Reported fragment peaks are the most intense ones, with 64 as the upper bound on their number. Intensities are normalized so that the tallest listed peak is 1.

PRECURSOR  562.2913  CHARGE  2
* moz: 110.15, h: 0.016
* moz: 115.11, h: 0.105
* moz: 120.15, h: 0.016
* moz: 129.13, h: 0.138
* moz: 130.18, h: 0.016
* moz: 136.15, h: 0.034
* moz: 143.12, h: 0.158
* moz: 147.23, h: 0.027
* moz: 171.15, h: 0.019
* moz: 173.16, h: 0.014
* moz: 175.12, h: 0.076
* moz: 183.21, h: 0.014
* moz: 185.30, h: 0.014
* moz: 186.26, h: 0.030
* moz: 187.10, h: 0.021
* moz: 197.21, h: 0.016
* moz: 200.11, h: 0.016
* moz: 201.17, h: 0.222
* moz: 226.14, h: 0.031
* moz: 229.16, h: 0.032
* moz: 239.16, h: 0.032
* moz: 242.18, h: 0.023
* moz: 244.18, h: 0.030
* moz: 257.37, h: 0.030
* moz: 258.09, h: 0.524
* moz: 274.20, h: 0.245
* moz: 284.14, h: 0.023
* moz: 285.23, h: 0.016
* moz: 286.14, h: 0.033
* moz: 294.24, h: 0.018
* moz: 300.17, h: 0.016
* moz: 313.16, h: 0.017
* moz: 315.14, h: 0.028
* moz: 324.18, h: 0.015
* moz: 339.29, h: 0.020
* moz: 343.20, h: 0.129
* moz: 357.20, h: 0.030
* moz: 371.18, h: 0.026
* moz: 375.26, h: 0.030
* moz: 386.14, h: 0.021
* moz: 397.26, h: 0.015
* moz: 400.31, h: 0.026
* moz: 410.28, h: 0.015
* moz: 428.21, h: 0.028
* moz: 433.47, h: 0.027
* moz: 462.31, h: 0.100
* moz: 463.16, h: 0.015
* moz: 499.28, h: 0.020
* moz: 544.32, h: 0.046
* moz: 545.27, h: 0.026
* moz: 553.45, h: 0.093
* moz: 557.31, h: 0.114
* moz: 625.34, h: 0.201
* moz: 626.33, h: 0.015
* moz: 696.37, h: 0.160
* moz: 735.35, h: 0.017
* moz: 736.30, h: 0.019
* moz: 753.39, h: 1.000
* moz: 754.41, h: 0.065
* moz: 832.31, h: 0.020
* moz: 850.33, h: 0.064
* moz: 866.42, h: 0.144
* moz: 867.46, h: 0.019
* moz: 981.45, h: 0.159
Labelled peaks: 175.12 is y1; 274.20 is y2; 375.26 is y3; 462.31 is y4; 625.34 is y5; 696.37 is y6; 753.39 is y7; 866.42 is y8; 981.45 is y9; 143.12 is b2; 258.09 is b3; 371.18 is b4; 428.21 is b5; 499.28 is b6; 850.33 is b9; 357.20 is y3-H2O; 832.31 is b9-H2O; 115.11 is a2; 343.20 is a4; 400.31 is a5; 553.45 is precursor-H2O++; 136.15 is immonium Y; 463.16 is y4 isotope; 626.33 is y5 isotope; 754.41 is y7 isotope; 867.46 is y8 isotope
Match: AADIGAYSTVR
Certainty: secure
Other possibilities: -
Elemental formula: C48H78N14O17 | Monoisotopic mass: 1122.5669 Da | Explained intensity: 74%

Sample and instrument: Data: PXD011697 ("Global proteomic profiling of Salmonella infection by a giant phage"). The sample derives from Salmonella phage SPN3US. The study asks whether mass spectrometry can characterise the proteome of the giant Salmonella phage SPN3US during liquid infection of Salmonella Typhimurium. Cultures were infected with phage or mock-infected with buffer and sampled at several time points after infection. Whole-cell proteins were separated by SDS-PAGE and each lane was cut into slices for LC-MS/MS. Recorded for this sample: material: cells; medium: M9CA medium with glucose. Cleavage enzyme: trypsin. These spectra were measured on Orbitrap Fusion Lumos. Expect fragment mass errors of up to 0.5 m/z.